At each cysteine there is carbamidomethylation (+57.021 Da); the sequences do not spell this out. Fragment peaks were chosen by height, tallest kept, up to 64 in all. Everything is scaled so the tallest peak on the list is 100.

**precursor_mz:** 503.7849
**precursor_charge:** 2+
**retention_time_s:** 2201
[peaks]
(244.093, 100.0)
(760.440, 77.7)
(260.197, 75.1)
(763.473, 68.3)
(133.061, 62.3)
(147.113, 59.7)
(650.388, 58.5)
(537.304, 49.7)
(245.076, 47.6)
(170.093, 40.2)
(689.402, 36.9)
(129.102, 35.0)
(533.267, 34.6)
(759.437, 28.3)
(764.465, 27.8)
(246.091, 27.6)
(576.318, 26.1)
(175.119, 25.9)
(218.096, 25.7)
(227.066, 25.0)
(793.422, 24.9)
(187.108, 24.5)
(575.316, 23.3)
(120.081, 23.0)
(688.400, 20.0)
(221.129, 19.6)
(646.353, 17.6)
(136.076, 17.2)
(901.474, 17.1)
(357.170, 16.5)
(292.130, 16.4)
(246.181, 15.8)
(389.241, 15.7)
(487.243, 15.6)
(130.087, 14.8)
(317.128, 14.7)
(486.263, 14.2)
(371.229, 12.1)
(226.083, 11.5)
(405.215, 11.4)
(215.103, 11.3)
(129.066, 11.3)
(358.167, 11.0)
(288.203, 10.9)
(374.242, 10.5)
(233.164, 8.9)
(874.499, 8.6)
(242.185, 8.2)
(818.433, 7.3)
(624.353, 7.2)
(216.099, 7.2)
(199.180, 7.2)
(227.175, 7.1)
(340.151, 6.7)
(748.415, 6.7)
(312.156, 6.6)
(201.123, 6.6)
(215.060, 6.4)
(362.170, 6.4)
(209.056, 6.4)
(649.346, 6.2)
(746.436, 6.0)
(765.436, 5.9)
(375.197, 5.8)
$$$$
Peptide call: DQLLYQVK (confidence 0.99)
Modifications: none; Molecular formula: C46H75N11O14; Theoretical neutral mass: 1005.5495 Da; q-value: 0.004; From protein: Golgb1 protein (Golgb1, B2RWW2); Precursor neutral mass: 1005.555 Da; Stretches of unproven order: D1-Q2
What each peak is: 147.113 y1 | 246.181 y2 | 374.242 y3 | 537.304 y4 | 650.388 y5 | 763.473 y6 | 244.093 b2 | 129.102 y1-18 | 130.087 y1-17 | 874.499 y7-17 | 226.083 b2-18 | 227.066 b2-17 | 340.151 b3-17 | 216.099 a2 | 405.215 int(LYQ) | 136.076 imm Y

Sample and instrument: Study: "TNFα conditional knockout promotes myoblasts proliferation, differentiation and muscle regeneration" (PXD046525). Source species: Mus musculus. The digestion used trypsin. Instrument: Orbitrap Exploris 480, HCD.